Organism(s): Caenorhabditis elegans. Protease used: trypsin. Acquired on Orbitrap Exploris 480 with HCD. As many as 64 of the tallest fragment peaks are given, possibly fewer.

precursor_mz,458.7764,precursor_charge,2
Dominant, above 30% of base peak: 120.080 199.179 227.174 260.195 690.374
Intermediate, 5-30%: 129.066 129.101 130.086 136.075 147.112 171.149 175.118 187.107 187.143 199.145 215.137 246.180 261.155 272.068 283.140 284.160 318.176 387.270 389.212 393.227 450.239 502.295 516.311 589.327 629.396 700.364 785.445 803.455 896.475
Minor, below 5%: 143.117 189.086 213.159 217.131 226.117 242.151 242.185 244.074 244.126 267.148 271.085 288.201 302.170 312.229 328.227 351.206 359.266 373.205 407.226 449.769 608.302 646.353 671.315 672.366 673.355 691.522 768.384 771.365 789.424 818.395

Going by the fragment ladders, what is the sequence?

The precursor has m/z 458.7764 and charge 2+, which gives a neutral mass of 915.538 Da.

y ladder, starting at 19.018 for water plus a proton, read from the C-terminus:
y1 147.112: +128.094 = K
y2 261.155: +114.043 = N
y3 318.176: +57.021 = G
y4 389.212: +71.036 = A
y5 502.295: +113.083 = L/I
y6 589.327: +87.032 = S
y7 690.374: +101.047 = T
y8 803.455: +113.081 = L/I
Final y -> MH+: 113.09 = L/I

Calculated mass 915.539 Da; matched peptide LLTSLAGNK. Telling L from I takes more than these masses.

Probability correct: 0.99
Annotation:
147.112 → y1
261.155 → y2
318.176 → y3
389.212 → y4
502.295 → y5
589.327 → y6
690.374 → y7
803.455 → y8
227.174 → b2
129.101 → y1-H2O
130.086 → y1-NH3
244.126 → y2-NH3
672.366 → y7-H2O
673.355 → y7-NH3
785.445 → y8-H2O
393.227 → y8-H2O(2+)
199.179 → a2
449.769 → prec-H2O(2+)
129.066 → AG internal
187.143 → LT-CO internal
189.086 → TS internal
215.137 → LT internal
284.160 → LTS-H2O internal
302.170 → LTS internal
373.205 → TSLA internal